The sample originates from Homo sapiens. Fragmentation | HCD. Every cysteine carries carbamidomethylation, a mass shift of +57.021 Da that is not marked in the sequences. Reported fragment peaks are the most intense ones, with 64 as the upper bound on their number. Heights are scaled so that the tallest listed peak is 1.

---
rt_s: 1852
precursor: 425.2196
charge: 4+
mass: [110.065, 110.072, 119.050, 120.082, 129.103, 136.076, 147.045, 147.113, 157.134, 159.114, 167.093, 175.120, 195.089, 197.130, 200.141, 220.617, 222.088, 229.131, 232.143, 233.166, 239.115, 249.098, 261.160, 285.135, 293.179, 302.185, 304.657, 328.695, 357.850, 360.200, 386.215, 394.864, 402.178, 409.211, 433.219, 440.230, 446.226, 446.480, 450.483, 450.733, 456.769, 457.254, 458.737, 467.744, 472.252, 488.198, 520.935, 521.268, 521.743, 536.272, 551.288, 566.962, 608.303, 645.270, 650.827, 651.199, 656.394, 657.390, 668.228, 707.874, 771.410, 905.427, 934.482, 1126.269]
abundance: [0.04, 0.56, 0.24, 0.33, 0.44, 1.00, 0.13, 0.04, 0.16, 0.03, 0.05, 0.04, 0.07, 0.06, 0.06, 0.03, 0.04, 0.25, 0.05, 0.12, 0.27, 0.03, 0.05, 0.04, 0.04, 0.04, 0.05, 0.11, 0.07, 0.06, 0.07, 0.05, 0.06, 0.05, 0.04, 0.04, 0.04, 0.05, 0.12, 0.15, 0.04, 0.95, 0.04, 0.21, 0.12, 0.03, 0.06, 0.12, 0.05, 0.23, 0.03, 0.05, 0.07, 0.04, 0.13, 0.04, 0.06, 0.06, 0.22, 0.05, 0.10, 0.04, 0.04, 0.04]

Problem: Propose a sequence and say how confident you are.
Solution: HFLTQHYDAKPQGR - confident, 99%

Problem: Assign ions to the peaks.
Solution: 110.072 = imm H | 120.082 = imm F | 136.076 = imm Y | 175.120 = y1 | 200.141 = internal AK | 220.617 = y4-NH3^2+ | 229.131 = y4^2+ | 232.143 = y2 | 233.166 = internal FL-CO | 261.160 = internal FL | 285.135 = b2 | 293.179 = y5^2+ | 328.695 = y6^2+ | 357.850 = y9^3+ | 360.200 = y3 | 386.215 = y7^2+ | 440.230 = y4-NH3 | 457.254 = y4 | 458.737 = y8-H2O^2+ | 467.744 = y8^2+ | 520.935 = y13^3+ | 521.743 = b8^2+ | 536.272 = y9^2+ | 650.827 = y11^2+ | 656.394 = y6 | 771.410 = y7 | 934.482 = y8

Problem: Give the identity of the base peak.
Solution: m/z 136.076 is labelled imm Y, which refers to the immonium ion of tyrosine.